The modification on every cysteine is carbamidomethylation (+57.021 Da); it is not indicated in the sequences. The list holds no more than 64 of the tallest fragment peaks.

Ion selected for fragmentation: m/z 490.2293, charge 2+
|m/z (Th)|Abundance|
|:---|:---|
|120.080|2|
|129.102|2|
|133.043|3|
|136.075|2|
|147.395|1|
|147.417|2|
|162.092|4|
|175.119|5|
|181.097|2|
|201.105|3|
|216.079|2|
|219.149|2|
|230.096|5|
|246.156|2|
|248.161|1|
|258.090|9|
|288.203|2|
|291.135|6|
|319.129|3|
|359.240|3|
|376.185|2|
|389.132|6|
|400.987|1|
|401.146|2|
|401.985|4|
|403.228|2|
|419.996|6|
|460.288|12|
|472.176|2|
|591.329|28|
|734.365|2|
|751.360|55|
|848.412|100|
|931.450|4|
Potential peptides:
* MPCMTIAR - 99%
PTMs: only the fixed ones; Theoretical neutral mass: 978.4449 Da; Precursor error: -0.9 ppm; Matched intensity: 81%; Bond coverage: 7 of 7; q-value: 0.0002; Precursor neutral mass: 978.444 Da
Fragment assignments:
848.412	y7
751.360	y6
591.329	y5
460.288	y4
258.090	int PC
389.132	b3
175.119	y1
230.096	int PC-CO
201.105	a2
359.240	y3
133.043	imm C(cam)
246.156	y2
376.185	y6(2+)

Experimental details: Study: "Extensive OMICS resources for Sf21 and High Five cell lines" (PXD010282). Organisms in this study: Spodoptera frugiperda and Trichoplusia ni. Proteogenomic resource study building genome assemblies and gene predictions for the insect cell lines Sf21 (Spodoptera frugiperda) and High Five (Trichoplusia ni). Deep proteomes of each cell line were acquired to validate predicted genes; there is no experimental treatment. Experimental condition: strain: High Five; material: cells; extract: tryptic peptides, high pH reversed-phase prefractionated; method: MaxQuant Andromeda peak list, HCD FTMS. The protease used was trypsin. Where isotope peaks gave a fragment's charge, it was converted to its singly charged m/z.